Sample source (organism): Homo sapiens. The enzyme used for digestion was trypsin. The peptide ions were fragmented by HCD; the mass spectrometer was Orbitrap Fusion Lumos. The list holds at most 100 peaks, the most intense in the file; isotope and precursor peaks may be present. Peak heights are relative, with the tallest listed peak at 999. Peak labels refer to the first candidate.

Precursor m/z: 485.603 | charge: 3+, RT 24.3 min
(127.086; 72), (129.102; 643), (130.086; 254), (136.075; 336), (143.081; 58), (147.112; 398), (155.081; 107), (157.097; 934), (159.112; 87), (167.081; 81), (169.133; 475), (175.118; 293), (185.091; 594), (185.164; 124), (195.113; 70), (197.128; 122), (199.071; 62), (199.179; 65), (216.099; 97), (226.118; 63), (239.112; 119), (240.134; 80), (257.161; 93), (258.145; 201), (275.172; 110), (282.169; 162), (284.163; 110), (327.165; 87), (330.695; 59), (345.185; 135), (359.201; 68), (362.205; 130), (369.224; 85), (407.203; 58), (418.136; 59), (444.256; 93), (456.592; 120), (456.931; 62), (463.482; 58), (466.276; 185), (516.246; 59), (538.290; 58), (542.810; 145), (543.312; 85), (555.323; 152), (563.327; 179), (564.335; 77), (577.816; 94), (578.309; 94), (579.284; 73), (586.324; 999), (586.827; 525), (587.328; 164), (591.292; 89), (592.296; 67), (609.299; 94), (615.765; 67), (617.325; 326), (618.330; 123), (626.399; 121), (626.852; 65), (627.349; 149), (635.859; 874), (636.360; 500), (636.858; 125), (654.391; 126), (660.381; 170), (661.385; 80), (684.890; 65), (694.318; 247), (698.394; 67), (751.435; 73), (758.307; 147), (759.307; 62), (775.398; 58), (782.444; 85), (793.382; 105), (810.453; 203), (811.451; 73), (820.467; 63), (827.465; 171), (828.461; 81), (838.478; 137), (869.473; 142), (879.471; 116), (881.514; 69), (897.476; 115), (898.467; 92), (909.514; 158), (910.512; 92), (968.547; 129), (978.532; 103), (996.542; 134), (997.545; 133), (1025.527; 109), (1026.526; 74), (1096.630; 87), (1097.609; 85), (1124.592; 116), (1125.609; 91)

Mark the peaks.
147.112: y1 +K, 275.172: y2 +Q, 362.205: y3 +S, 617.325: y6 +PSA, 827.465: y8 +PL, 542.810: y10++ +TR, 586.324: y11++ +S, 635.859: y12++ +V, 456.592: y13+++ +P, 185.091: b2 +SP, 284.163: b3 +V, 838.478: b8, 129.102: y1-H2O, 130.086: y1-NH3, 257.161: y2-H2O, 258.145: y2-NH3, 577.816: y11-NH3++, 626.852: y12-H2O++, 627.349: y12-NH3++, 167.081: b2-H2O, 820.467: b8-H2O, 157.097: a2, 169.133: int. PV-CO, 197.128: int. PV, 216.099: int. SQ, 444.256: int. VSTR, 456.931: y13+++ isotope, 543.312: y10++ isotope, 586.827: y11++ isotope, 587.328: y11++ 2nd isotope, 618.330: y6 isotope, 636.360: y12++ isotope, 636.858: y12++ 2nd isotope, 828.461: y8 isotope

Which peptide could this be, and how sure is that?
SPVSTRPLPSASQK
Assignment confidence: 99%